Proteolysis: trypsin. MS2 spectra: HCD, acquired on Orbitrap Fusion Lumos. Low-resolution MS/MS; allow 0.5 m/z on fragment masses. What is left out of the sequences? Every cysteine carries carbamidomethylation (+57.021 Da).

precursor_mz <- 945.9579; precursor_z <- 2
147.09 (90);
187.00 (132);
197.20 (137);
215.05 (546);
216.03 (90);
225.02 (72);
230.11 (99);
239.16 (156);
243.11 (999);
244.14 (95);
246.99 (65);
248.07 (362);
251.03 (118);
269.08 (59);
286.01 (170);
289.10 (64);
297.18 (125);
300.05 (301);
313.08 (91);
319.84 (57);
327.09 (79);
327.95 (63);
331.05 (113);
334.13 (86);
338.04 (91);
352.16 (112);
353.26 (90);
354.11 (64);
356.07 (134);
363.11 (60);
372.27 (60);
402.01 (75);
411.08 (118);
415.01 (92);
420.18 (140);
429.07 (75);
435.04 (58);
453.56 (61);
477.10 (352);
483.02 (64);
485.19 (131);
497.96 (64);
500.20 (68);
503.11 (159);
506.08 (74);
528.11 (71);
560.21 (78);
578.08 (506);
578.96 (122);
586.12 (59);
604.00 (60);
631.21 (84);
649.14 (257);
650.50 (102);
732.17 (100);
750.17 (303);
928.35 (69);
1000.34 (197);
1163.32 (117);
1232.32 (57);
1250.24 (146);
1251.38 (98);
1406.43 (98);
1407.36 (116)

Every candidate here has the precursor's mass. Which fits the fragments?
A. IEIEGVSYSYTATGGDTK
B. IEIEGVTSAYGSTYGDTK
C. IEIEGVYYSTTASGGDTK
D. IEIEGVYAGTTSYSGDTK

A
Count the b and y ions that match: 15 for A, 9 for B, 10 for C and 9 for D.

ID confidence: 0.99
Peak annotations: [(147.09, "y1"), (215.05, "a2"), (225.02, "b2-H2O"), (230.11, "y2-H2O"), (243.11, "b2"), (248.07, "y2"), (338.04, "b3-H2O"), (356.07, "b3"), (363.11, "y3"), (402.01, "y4-H2O"), (420.18, "y4"), (477.10, "y5"), (485.19, "b4"), (560.21, "y6-H2O"), (578.08, "y6"), (578.96, "y6 13C"), (631.21, "y7-H2O"), (649.14, "y7"), (732.17, "y8-H2O"), (750.17, "y8"), (1000.34, "y10"), (1163.32, "y11"), (1232.32, "y12-H2O"), (1250.24, "y12"), (1251.38, "y12 13C"), (1406.43, "y14")]